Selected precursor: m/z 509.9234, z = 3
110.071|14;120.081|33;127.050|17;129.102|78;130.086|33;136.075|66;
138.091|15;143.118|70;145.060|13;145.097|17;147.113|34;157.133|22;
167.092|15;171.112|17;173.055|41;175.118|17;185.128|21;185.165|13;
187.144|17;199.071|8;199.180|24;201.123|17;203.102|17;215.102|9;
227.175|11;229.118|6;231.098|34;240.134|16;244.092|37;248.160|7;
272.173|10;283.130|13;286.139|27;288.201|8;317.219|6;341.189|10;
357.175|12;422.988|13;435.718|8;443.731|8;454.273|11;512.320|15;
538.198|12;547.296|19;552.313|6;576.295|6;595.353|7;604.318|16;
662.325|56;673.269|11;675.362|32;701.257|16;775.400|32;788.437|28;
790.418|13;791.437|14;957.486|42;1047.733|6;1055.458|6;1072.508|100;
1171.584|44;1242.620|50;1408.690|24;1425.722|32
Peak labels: [(147.113, "y1+"), (317.219, "y3+"), (443.731, "y7++"), (957.486, "y8+"), (1072.508, "y9+"), (1171.584, "y10+"), (1242.620, "y11+"), (173.055, "b2+"), (286.139, "b3+"), (357.175, "b4+"), (129.102, "y1-H2O+"), (130.086, "y1-NH3+"), (145.060, "a2+"), (110.071, "immonium H"), (120.081, "immonium F")]
Possible identities:
- GDLAVDANNH(+57.02)FGIK (prob. 70%)
- something unlisted (prob. 30%)
Measured neutral mass: 1526.748 Da

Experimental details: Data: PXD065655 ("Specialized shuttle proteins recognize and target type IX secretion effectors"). Derived from Flavobacterium johnsoniae. Sample details: strain: CJ1827 (streptomycin-resistant derivative of ATCC 17061); material: cell lysate; medium: Casitone Yeast Extract (CYE); extract: anti-GFP co-immunoprecipitation after DSSO cross-linking. Protein cleavage by trypsin. Spectra were acquired on Q Exactive Plus. Note that fragments of known charge are reported as if singly charged.